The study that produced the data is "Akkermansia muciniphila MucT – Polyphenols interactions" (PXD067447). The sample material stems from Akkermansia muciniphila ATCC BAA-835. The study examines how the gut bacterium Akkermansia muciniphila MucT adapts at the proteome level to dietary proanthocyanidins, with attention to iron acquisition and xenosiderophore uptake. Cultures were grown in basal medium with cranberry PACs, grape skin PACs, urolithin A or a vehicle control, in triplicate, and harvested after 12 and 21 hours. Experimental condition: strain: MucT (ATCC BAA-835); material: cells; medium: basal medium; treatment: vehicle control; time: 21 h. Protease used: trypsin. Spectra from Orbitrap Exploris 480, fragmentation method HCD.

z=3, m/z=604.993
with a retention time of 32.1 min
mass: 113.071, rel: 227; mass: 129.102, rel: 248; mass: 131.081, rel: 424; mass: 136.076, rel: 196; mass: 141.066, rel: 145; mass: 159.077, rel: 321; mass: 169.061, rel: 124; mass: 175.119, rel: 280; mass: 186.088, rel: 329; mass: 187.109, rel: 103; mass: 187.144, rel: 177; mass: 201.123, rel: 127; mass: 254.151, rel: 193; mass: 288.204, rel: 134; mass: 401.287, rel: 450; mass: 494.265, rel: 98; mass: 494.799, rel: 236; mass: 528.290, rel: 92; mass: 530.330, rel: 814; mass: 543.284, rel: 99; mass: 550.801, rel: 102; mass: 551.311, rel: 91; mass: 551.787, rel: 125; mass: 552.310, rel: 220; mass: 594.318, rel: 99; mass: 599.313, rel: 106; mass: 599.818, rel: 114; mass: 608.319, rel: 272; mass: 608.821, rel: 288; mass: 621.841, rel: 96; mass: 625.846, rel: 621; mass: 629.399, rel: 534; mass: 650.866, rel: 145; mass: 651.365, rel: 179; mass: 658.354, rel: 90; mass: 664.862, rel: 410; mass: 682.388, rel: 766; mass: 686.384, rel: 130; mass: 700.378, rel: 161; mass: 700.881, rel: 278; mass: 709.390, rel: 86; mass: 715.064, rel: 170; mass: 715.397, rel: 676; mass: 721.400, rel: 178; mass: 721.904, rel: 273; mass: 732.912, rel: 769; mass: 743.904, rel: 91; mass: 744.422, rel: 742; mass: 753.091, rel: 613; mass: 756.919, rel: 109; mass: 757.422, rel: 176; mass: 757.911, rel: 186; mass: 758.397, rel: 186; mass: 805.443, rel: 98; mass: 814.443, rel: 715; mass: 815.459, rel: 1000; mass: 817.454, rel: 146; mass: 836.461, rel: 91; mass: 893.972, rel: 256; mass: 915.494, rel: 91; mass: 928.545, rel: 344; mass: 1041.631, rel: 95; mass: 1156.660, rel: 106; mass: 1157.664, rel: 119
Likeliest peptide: ANYTLFDLSDKLRTR 0.99
Chemical formula: C80H129N23O25
Explained intensity: 26%
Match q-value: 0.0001
Protein match: Glutamate decarboxylase (Amuc_0372, B2UN99)
Protein positions: 386-400
Measured neutral mass: 1811.957 Da
Order not shown by the fragments: A1-N2, L8-T14
Labelled peaks:
mz,ion
175.12,y(1)
494.80,y(8)^2
552.31,y(9)^2
625.85,y(10)^2
682.39,y(11)^2
732.91,y(12)^2
814.44,y(13)^2
186.09,b(2)
805.44,y(13)-H2O^2
169.06,b(2)-NH3
599.31,p-NH3^3
136.08,imm(Y)
Further peaks fit a co-eluting peptide: GTLSSVRDEKGKDILADVELLR [z=4] - b(2) 159.08, y(2) 288.20, y(3) 401.29, y(4) 530.33, y(5) 629.40, y(6) 744.42, y(7) 815.46, y(8) 928.55, y(9) 1041.63, y(10) 1156.66